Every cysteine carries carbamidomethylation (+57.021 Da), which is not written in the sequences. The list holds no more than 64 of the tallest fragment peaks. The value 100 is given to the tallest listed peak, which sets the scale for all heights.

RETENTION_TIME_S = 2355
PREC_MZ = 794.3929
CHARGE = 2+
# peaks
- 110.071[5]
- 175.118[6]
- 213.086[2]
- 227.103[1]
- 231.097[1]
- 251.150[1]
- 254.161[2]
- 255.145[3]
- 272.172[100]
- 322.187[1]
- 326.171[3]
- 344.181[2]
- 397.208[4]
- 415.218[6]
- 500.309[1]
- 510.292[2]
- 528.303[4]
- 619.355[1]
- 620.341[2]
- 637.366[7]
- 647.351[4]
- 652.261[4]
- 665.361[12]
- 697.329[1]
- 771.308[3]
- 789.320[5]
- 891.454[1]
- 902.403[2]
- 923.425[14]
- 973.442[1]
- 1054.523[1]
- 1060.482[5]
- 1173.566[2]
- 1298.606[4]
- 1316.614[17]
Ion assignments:
m/z 175.118: y1
m/z 272.172: y2
m/z 697.329: y5
m/z 923.425: y7
m/z 1060.482: y8
m/z 1173.566: y9
m/z 231.097: b2
m/z 344.181: b3
m/z 415.218: b4
m/z 528.303: b5
m/z 665.361: b6
m/z 891.454: b8
m/z 1054.523: b9
m/z 1316.614: b11
m/z 254.161: y2-H2O
m/z 255.145: y2-NH3
m/z 213.086: b2-H2O
m/z 326.171: b3-H2O
m/z 397.208: b4-H2O
m/z 510.292: b5-H2O
m/z 647.351: b6-H2O
m/z 1298.606: b11-H2O
m/z 500.309: a5
m/z 637.366: a6
m/z 227.103: internal-PE
m/z 251.150: internal-LH
m/z 322.187: internal-ALH
m/z 652.261: internal-PEYFD
m/z 110.071: immonium H
Match: ETLALHPEYFDPR
Est. probability: 0.99
Not ruled out: -
Formula: C73H106N18O22
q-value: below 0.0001
Protein match: Fructose-1,6-bisphosphate aldolase, class II (fba, A0A2A6ECV4)
Location: 293-305
Organism: Prevotella intermedia
Precursor neutral mass: 1586.771 Da

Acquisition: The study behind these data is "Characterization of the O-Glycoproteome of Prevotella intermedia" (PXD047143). Source organism: Prevotella intermedia ATCC 25611 = DSM 20706. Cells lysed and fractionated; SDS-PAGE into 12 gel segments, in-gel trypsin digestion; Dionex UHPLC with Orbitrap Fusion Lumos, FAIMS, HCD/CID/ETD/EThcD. Sample details: strain: ATCC 25611. The proteins had been digested by trypsin. The measurements were made on Orbitrap Fusion Lumos.